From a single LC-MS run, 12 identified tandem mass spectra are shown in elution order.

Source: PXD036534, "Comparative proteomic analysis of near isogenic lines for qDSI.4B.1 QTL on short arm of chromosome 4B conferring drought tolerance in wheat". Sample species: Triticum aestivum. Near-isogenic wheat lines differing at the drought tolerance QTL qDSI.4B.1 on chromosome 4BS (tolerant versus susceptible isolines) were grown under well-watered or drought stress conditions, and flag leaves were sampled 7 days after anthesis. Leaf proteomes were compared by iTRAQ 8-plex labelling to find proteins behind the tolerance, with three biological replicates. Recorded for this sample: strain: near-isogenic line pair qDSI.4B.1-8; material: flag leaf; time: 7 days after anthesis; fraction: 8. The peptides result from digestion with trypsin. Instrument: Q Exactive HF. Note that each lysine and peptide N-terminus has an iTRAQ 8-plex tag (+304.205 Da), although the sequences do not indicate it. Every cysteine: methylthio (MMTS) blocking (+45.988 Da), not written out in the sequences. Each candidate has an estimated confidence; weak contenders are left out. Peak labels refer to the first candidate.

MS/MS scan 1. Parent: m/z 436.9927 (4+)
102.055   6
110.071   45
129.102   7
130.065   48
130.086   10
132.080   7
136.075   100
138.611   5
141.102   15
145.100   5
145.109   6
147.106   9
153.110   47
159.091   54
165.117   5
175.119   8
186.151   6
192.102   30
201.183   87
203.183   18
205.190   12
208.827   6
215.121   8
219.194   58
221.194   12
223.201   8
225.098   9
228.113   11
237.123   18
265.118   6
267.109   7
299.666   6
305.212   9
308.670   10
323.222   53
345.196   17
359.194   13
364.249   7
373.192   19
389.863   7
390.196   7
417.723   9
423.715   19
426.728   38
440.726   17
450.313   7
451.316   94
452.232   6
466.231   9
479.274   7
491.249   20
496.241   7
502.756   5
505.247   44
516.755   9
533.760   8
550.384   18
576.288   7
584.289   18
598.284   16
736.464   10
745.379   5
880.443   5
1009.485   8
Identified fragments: 451.316 -> y1, 550.384 -> y2, 736.464 -> y3, 880.443 -> b5, 440.726 -> b5++, 1009.485 -> b6, 505.247 -> b6++, 598.284 -> b7++, 496.241 -> b6-H2O++, 102.055 -> immonium E, 110.071 -> immonium H, 136.075 -> immonium Y, 159.091 -> immonium W, 305.212 -> whole tag
Proposed sequence: YTSSHEWVK, 0.90
Elemental formula: C66[13C]14H121N19[15N]2O22
Error: +0.7 ppm
Share of listed intensity explained: 36%
Cleavages seen: 4 of 8
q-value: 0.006
Observed mass: 1743.942 Da

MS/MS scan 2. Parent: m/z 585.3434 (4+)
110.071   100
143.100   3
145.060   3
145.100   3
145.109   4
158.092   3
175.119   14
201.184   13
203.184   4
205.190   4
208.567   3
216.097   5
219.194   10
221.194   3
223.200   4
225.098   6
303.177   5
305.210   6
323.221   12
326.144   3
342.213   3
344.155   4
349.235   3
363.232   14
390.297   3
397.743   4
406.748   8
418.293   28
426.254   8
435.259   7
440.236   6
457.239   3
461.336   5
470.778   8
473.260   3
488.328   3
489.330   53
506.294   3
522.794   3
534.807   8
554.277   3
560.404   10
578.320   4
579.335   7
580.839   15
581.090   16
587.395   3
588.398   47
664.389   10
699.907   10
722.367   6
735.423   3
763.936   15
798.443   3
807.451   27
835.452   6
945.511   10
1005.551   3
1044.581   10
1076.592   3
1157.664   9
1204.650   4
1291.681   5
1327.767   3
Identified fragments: 175.119 -> y1, 470.778 -> y5++, 534.807 -> y6++, 418.293 -> b1, 1157.664 -> b5, 579.335 -> b5++, 699.907 -> b7++, 158.092 -> y1-NH3, 344.155 -> y3-NH3, 390.297 -> a1, 580.839 -> parent-H2O++++, 581.090 -> parent-NH3++++, 305.210 -> whole tag
Proposed sequence: LKCASLQKFGER, 0.90
Elemental formula: C82[13C]21H176N27[15N]3O26S2
Error: +0.7 ppm
Share of listed intensity explained: 21%
Cleavages seen: 5 of 11
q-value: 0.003
Observed mass: 2337.344 Da

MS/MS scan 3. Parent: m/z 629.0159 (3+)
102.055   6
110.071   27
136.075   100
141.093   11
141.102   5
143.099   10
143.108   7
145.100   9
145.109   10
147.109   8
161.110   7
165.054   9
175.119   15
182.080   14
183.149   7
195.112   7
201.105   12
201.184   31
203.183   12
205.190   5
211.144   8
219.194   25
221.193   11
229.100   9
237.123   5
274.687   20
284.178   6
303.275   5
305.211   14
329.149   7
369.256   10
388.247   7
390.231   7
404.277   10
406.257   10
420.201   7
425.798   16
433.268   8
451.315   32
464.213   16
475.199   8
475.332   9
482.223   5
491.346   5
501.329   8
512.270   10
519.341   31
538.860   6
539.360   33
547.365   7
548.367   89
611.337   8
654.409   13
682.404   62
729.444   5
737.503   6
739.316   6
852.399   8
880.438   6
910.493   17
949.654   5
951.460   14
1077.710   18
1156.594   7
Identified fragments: 451.315 -> y1, 548.367 -> y2, 274.687 -> y2++, 406.257 -> b1, 519.341 -> b2, 682.404 -> b3, 910.493 -> b5, 501.329 -> b2-H2O, 1156.594 -> b7-H2O, 491.346 -> a2, 654.409 -> a3, 201.105 -> PM-CO internal, 229.100 -> PM internal, 136.075 -> immonium Y, 305.211 -> whole tag
Proposed sequence: TLYPMYTYPK, 0.99
Elemental formula: C76[13C]14H137N17[15N]2O22S
Error: -3.1 ppm
Share of listed intensity explained: 46%
Cleavages seen: 6 of 9
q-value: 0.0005
Observed mass: 1884.026 Da

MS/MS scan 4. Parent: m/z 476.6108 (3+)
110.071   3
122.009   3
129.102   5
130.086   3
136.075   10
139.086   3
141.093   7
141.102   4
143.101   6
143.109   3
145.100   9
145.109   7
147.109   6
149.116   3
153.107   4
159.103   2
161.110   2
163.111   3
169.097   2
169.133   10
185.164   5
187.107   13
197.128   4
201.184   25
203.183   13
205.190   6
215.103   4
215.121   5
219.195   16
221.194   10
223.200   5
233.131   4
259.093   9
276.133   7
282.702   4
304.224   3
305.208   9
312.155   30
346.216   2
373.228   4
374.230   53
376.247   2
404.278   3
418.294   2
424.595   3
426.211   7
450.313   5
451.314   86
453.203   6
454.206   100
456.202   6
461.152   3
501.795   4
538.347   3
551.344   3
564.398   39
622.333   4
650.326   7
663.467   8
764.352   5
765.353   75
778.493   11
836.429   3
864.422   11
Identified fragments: 451.314 -> y1, 564.398 -> y2, 282.702 -> y2++, 663.467 -> y3, 778.493 -> y4, 454.206 -> b1, 650.326 -> b3, 765.353 -> b4, 864.422 -> b5, 426.211 -> a1, 622.333 -> a3, 836.429 -> a5, 169.133 -> PV-CO internal, 187.107 -> VD-CO internal, 197.128 -> PV internal, 215.103 -> VD internal, 312.155 -> PVD internal, 305.208 -> whole tag
Proposed sequence: CPVDVLK, 0.95
Elemental formula: C49[13C]14H110N14[15N]2O16S2
Error: -2.2 ppm
Share of listed intensity explained: 59%
Cleavages seen: 5 of 6
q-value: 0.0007
Observed mass: 1426.811 Da

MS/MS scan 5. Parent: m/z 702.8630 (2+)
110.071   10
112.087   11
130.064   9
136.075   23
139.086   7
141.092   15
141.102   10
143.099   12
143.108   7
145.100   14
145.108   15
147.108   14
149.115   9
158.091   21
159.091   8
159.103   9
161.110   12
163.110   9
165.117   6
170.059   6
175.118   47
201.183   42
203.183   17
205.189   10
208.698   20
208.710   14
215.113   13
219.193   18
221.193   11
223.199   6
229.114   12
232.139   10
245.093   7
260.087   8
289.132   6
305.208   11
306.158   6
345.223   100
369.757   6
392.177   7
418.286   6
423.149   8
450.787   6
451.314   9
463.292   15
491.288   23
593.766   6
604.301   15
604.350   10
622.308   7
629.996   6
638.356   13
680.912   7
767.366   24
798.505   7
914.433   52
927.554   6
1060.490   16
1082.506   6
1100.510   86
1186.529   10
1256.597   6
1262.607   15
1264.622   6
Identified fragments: 175.118 -> y1, 232.139 -> y2, 345.223 -> y3, 604.301 -> y6, 767.366 -> y7, 914.433 -> y8, 491.288 -> b1, 638.356 -> b2, 1060.490 -> b6, 158.091 -> y1-NH3, 215.113 -> y2-NH3, 463.292 -> a1, 260.087 -> SGD internal, 423.149 -> YSGD internal, 112.087 -> immonium R-NH3, 136.075 -> immonium Y, 159.091 -> immonium W
Proposed sequence: WFYSGDIGR, 0.99
Elemental formula: C59[13C]7H93N16[15N]O17
Error: -1.9 ppm
Share of listed intensity explained: 42%
Cleavages seen: 6 of 8
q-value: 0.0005
Observed mass: 1403.711 Da

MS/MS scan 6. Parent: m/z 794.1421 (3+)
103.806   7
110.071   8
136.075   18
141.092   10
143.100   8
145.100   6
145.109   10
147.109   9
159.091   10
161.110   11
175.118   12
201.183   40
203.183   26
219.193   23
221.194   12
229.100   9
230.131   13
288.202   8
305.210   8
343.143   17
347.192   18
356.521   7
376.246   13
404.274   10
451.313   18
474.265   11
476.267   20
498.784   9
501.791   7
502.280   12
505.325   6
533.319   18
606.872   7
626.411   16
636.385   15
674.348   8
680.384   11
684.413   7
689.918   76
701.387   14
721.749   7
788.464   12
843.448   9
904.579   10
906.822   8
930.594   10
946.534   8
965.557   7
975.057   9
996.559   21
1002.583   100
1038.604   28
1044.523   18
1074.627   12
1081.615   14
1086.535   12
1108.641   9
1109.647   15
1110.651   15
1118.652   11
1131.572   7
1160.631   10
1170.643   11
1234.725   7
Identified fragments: 451.313 -> y1, 996.559 -> y6, 498.784 -> y6++, 1109.647 -> y7, 689.918 -> y9++, 946.534 -> y13++, 376.246 -> b1, 1002.583 -> b6, 501.791 -> b6++, 636.385 -> b8++, 965.557 -> b14++, 684.413 -> b9-NH3++, 788.464 -> parent-NH3+++, 136.075 -> immonium Y, 305.210 -> whole tag, 1110.651 -> y7 isotope
Proposed sequence: ALRLEDLRIPPTYSK, 0.90
Elemental formula: C94[13C]14H182N28[15N]2O29
Error: -2.3 ppm
Share of listed intensity explained: 37%
Cleavages seen: 6 of 14
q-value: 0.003
Observed mass: 2379.404 Da

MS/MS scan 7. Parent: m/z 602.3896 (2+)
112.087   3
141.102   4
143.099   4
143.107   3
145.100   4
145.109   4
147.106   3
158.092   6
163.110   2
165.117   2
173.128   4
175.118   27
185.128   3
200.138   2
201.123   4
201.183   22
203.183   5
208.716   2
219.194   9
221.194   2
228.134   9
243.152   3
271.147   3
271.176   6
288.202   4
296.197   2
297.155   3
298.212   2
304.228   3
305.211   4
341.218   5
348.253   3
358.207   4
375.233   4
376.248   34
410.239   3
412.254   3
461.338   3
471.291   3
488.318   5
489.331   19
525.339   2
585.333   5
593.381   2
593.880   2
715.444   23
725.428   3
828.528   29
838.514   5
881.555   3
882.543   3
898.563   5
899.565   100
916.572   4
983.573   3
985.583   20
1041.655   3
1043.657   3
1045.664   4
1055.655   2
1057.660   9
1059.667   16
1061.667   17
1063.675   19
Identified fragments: 175.118 -> y1, 288.202 -> y2, 375.233 -> y3, 488.318 -> y4, 715.444 -> y6, 828.528 -> y7, 376.248 -> b1, 489.331 -> b2, 916.572 -> b6, 158.092 -> y1-NH3, 271.176 -> y2-NH3, 358.207 -> y3-NH3, 471.291 -> y4-NH3, 585.333 -> y5-NH3, 898.563 -> b6-H2O, 348.253 -> a1, 461.338 -> a2, 593.381 -> parent-H2O++, 593.880 -> parent-NH3++, 173.128 -> LS-CO internal, 200.138 -> LN-CO internal, 201.123 -> LS internal, 228.134 -> LN internal, 341.218 -> ILN internal, 112.087 -> immonium R-NH3, 305.211 -> whole tag
Proposed sequence: AILNLSLR, 0.99
Elemental formula: C47[13C]7H98N15[15N]O14
Error: -0.6 ppm
Share of listed intensity explained: 42%
Cleavages seen: 6 of 7
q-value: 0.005
Observed mass: 1202.765 Da

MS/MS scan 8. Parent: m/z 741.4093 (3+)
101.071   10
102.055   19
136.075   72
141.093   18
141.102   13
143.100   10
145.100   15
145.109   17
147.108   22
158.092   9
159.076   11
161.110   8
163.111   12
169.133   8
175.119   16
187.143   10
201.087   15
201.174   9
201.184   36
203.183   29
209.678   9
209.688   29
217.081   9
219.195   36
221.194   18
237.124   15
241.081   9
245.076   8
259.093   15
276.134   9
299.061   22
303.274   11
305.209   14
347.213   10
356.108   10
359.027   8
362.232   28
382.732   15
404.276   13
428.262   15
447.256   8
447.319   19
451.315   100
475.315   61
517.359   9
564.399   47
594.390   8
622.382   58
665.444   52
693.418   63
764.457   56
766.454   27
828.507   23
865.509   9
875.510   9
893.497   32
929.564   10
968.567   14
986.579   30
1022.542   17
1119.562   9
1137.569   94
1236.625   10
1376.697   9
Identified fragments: 451.315 -> y1, 564.399 -> y2, 665.444 -> y3, 828.507 -> y4, 929.564 -> y5, 986.579 -> y6, 362.232 -> b1, 475.315 -> b2, 622.382 -> b3, 693.418 -> b4, 764.457 -> b5, 893.497 -> b6, 1022.542 -> b7, 1137.569 -> b8, 1236.625 -> b9, 968.567 -> y6-H2O, 1119.562 -> b8-H2O, 1376.697 -> b11-H2O, 447.319 -> a2, 594.390 -> a3, 159.076 -> GT internal, 201.087 -> AE internal, 217.081 -> ED-CO internal, 241.081 -> EE-H2O internal, 245.076 -> ED internal, 259.093 -> EE internal, 102.055 -> immonium E, 136.075 -> immonium Y, 305.209 -> whole tag
Proposed sequence: GIFAAEEDVGTYTIK, 0.99
Elemental formula: C87[13C]14H160N22[15N]2O31
Error: -1.4 ppm
Share of listed intensity explained: 63%
Cleavages seen: 14 of 14
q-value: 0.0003
Observed mass: 2221.206 Da

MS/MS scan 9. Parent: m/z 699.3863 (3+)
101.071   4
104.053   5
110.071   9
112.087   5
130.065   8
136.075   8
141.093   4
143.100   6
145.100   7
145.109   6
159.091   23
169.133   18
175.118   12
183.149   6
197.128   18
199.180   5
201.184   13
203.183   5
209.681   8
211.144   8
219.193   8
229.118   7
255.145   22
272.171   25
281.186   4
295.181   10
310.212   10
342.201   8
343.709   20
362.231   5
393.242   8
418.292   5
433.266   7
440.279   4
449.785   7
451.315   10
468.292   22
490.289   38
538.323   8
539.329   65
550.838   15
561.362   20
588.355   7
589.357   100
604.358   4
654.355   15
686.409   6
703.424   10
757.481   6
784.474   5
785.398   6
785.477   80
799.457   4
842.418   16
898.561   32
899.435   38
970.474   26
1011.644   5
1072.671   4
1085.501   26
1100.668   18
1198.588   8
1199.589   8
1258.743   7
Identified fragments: 175.118 -> y1, 272.171 -> y2, 468.292 -> y4, 539.329 -> y5, 654.355 -> y6, 785.398 -> y7, 842.418 -> y8, 899.435 -> y9, 970.474 -> y10, 1085.501 -> y11, 1198.588 -> y12, 362.231 -> b1, 433.266 -> b2, 490.289 -> b3, 589.357 -> b4, 686.409 -> b5, 785.477 -> b6, 898.561 -> b7, 1011.644 -> b8, 255.145 -> y2-NH3, 561.362 -> a4, 757.481 -> a6, 169.133 -> VP-CO internal, 197.128 -> VP internal, 229.118 -> LD internal, 310.212 -> PVI internal, 342.201 -> ILD internal, 538.323 -> PVILD internal, 104.053 -> immonium M, 112.087 -> immonium R-NH3, 1199.589 -> y12 isotope
Proposed sequence: GAGVPVILDAGGMDAPVPR, 0.99
Elemental formula: C85[13C]7H154N25[15N]O27S
Error: -1.5 ppm
Share of listed intensity explained: 71%
Cleavages seen: 17 of 18
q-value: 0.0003
Observed mass: 2095.137 Da

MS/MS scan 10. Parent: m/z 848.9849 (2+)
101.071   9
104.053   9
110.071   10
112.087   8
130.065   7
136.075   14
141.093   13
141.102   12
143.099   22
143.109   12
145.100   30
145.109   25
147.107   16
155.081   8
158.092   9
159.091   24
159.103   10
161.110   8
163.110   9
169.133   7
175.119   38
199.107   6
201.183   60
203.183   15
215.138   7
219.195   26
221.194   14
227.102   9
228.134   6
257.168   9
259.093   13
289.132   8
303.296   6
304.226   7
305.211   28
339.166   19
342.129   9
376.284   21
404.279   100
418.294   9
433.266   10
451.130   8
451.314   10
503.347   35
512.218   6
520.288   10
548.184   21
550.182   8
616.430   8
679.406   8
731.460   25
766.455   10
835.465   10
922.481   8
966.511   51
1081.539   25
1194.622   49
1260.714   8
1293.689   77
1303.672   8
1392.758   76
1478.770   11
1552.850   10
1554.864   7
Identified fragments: 175.119 -> y1, 520.288 -> y4, 835.465 -> y7, 966.511 -> y8, 1081.539 -> y9, 1194.622 -> y10, 1293.689 -> y11, 404.279 -> b1, 503.347 -> b2, 616.430 -> b3, 731.460 -> b4, 158.092 -> y1-NH3, 289.132 -> y2-NH3, 1260.714 -> b9-H2O, 376.284 -> a1, 215.138 -> TL internal, 104.053 -> immonium M, 112.087 -> immonium R-NH3, 305.211 -> whole tag
Proposed sequence: VVLDMTTLTIMR, 0.99
Elemental formula: C67[13C]7H133N18[15N]O21S2
Error: -1.0 ppm
Share of listed intensity explained: 45%
Cleavages seen: 7 of 11
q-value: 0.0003
Observed mass: 1695.955 Da

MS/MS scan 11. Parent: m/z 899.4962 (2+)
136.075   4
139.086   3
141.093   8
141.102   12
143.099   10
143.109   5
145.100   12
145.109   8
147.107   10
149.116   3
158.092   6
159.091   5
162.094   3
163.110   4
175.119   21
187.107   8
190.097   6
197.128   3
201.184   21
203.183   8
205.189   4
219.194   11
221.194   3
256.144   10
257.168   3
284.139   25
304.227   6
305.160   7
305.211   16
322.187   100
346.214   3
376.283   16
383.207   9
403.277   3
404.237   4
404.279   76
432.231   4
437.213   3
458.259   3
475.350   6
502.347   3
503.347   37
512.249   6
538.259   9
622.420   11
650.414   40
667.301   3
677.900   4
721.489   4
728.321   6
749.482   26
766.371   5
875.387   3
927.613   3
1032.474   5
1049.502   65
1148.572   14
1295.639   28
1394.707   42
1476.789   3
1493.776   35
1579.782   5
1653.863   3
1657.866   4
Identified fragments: 175.119 -> y1, 322.187 -> y2, 437.213 -> y3, 538.259 -> y4, 667.301 -> y5, 766.371 -> y6, 1049.502 -> y8, 1148.572 -> y9, 1295.639 -> y10, 1394.707 -> y11, 404.279 -> b1, 503.347 -> b2, 650.414 -> b3, 749.482 -> b4, 1476.789 -> b10, 158.092 -> y1-NH3, 305.160 -> y2-NH3, 1032.474 -> y8-NH3, 376.283 -> a1, 475.350 -> a2, 622.420 -> a3, 721.489 -> a4, 197.128 -> VP internal, 256.144 -> PW-CO internal, 284.139 -> PW internal, 346.214 -> VFV internal, 383.207 -> VPW internal, 512.249 -> PWVE internal, 728.321 -> PWVETD internal, 159.091 -> immonium W, 305.211 -> whole tag
Proposed sequence: VVFVPWVETDFR, 0.99
Elemental formula: C80[13C]7H128N19[15N]O21
Error: +0.6 ppm
Share of listed intensity explained: 73%
Cleavages seen: 10 of 11
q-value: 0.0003
Observed mass: 1796.978 Da

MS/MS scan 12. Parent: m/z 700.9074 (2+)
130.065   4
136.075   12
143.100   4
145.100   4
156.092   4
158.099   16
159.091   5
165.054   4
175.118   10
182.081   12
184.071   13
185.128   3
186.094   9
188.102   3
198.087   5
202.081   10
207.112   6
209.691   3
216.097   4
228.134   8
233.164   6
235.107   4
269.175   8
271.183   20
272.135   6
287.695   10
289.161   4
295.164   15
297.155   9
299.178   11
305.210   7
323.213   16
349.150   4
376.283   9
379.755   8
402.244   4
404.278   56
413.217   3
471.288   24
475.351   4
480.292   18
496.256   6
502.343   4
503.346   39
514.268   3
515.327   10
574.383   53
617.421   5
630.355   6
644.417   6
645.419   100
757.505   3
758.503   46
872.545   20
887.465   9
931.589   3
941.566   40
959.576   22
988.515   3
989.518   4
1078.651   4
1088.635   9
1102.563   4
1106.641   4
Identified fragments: 182.081 -> y1, 295.164 -> y2, 404.278 -> b1, 503.346 -> b2, 574.383 -> b3, 645.419 -> b4, 758.503 -> b5, 872.545 -> b6, 959.576 -> b7, 1106.641 -> b8, 941.566 -> b7-H2O, 1088.635 -> b8-H2O, 376.283 -> a1, 475.351 -> a2, 617.421 -> a4, 1078.651 -> a8, 184.071 -> NS-H2O internal, 185.128 -> AL internal, 202.081 -> NS internal, 207.112 -> SF-CO internal, 228.134 -> LN internal, 235.107 -> SF internal, 349.150 -> NSF internal, 136.075 -> immonium Y, 305.210 -> whole tag
Proposed sequence: VVAALNSFLY, 0.99
Elemental formula: C60[13C]7H105N14[15N]O17
Error: -1.1 ppm
Share of listed intensity explained: 64%
Cleavages seen: 9 of 9
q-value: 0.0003
Observed mass: 1399.800 Da